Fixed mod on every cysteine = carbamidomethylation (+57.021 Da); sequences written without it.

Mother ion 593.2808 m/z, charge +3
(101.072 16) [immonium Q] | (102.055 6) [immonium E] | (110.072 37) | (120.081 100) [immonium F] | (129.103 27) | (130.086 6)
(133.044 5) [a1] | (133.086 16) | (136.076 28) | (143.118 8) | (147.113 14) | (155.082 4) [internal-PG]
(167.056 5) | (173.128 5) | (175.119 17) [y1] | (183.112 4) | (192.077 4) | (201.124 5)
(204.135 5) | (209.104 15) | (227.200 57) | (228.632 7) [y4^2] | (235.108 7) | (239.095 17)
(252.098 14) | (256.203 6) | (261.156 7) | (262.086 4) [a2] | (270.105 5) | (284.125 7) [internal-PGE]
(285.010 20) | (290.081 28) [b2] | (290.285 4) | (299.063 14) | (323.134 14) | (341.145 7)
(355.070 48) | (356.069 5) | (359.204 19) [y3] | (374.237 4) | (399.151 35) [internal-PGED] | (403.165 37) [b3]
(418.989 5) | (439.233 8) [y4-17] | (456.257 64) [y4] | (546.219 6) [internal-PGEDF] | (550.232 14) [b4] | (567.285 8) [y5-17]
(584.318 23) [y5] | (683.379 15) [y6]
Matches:
  CELFPGEDFVQPPSR (confidence 0.99)
Error: +3.6 ppm | Bonds covered: 8 of 14 | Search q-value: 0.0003 | Precursor neutral mass: 1776.821 Da

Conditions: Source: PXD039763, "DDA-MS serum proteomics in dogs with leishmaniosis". The sample analysed here came from Canis lupus familiaris. Recorded for this sample: material: serum; extract: SCX elution 100 mM NH4HCO3. Proteolytic enzyme: trypsin. Mass spectrometer used: Q Exactive.